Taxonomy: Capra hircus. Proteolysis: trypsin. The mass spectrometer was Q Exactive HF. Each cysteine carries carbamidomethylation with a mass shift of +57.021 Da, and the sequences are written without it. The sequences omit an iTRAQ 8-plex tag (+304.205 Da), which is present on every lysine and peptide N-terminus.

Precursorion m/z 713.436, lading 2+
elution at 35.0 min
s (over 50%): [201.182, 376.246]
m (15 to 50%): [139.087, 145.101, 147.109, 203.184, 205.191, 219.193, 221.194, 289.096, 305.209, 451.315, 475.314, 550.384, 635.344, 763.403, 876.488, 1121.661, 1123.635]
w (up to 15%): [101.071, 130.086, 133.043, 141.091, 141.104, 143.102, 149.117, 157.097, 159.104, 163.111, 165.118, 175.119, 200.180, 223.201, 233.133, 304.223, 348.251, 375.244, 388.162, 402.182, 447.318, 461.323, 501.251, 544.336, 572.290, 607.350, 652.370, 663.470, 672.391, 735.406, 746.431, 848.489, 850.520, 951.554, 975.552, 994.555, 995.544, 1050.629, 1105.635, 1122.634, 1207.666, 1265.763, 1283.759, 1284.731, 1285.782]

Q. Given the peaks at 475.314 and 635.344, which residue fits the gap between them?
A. Taking the difference yields 160.030, in agreement with cysteine (C) with carbamidomethylation, residue mass 160.031.

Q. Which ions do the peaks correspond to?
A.
imm. Q: 101.071
imm. C(cam): 133.043
intact tag: 305.209
a1: 348.251
b1: 376.246
int(VCQ): 388.162
a2: 447.318
y1: 451.315
b2: 475.314
y2: 550.384
a3: 607.350
b3: 635.344
y3: 663.470
a4: 735.406
b4: 763.403
a5: 848.489
b5: 876.488
y5: 951.554
b6: 975.552
y6: 1050.629

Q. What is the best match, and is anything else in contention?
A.
1) AVCQLVK (0.99)

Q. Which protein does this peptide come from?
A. WD repeat-containing protein 37 (A0A8C2RTC4), residues 257 to 263 (not unique: other genes encoding it, 3).

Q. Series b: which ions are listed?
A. b1, b2, b3, b4, b5 and b6.

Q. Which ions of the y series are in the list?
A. y1, y2, y3, y5 and y6.